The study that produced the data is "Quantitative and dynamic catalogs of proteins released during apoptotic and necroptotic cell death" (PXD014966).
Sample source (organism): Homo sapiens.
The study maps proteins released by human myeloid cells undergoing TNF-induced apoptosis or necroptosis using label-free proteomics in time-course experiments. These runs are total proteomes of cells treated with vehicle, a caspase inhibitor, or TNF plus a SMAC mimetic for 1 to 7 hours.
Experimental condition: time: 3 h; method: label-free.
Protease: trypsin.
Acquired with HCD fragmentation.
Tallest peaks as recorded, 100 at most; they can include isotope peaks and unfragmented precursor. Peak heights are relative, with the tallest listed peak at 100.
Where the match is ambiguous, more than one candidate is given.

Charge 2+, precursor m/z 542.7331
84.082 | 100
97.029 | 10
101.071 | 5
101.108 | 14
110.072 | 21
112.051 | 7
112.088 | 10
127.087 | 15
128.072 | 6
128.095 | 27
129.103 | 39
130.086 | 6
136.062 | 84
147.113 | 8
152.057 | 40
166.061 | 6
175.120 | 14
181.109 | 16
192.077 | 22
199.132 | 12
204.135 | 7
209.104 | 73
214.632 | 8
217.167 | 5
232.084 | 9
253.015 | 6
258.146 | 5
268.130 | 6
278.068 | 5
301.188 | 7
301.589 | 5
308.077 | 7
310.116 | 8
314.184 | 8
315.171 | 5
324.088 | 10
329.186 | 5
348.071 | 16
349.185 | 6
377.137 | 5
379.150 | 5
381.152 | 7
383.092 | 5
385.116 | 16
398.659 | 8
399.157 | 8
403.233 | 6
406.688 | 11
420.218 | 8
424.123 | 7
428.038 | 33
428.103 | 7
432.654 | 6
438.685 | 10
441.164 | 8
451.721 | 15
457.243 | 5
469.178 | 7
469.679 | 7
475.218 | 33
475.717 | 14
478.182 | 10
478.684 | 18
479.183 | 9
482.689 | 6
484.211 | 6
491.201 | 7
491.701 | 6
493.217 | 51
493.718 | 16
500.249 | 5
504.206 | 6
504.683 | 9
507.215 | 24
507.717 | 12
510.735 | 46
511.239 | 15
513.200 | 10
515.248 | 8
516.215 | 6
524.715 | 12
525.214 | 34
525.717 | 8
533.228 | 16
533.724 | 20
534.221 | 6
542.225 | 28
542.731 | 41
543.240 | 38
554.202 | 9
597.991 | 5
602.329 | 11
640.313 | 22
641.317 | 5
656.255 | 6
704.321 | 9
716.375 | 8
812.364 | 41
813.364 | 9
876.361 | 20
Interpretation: AHGDHM(+15.99)ASSR
Confidence in the match: secure, 99%
Error: +0.1 ppm; Explained intensity: 33%; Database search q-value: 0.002; Neutral mass: 1083.452 Da; Order not shown by the fragments: G3-D4, H5-M6
Peak identities: immonium H 110.07, immonium R-NH3 112.09, y1+ 175.12, a2+ 181.11, b2+ 209.10, y3+ 349.19, b4+ 381.15, y8-CH4SO++ 406.69, y4+ 420.22, y8++ 438.69, y9-CH4SO++ 475.22, y9-CH4SO++ M+1 475.72, y9++ 507.22, y9++ M+1 507.72, parent-CH4SO++ 510.74, parent-CH4SO++ M+1 511.24, parent-H2O++ 533.72, parent-H2O++ M+1 534.22, parent++ 542.73, y6-CH4SO+ 640.31, y6-CH4SO+ M+1 641.32, y6+ 704.32, y8-CH4SO+ 812.36, y8-CH4SO+ M+1 813.36, y8+ 876.36